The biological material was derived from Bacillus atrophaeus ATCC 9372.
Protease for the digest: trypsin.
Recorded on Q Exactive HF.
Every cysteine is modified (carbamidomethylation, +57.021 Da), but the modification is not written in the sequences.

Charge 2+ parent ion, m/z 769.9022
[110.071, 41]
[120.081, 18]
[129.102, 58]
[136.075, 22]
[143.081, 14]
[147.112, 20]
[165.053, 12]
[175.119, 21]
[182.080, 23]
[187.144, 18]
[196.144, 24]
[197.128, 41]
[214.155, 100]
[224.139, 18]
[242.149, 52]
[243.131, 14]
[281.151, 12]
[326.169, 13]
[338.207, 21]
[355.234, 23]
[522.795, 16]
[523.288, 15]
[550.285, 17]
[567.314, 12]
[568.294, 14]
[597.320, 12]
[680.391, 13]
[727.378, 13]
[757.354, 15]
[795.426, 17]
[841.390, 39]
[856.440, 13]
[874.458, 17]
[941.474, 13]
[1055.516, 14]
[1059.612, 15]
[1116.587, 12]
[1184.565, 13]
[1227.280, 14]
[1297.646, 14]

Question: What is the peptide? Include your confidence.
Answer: QILETIDEKTSVY
Est. probability: 99%

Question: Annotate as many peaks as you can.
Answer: 214.155 (a2) | 242.149 (b2) | 841.390 (y7) | 355.234 (b3) | 182.080 (y1) | 136.075 (imm. Y) | 338.207 (b3-NH3) | 224.139 (b2-H2O) | 795.426 (b7-H2O) | 1297.646 (y11) | 568.294 (b5-NH3) | 1055.516 (y9) | 243.131 (internal LE) | 680.391 (b6-H2O) | 1184.565 (y10) | 567.314 (b5-H2O) | 597.320 (y5) | 281.151 (y2)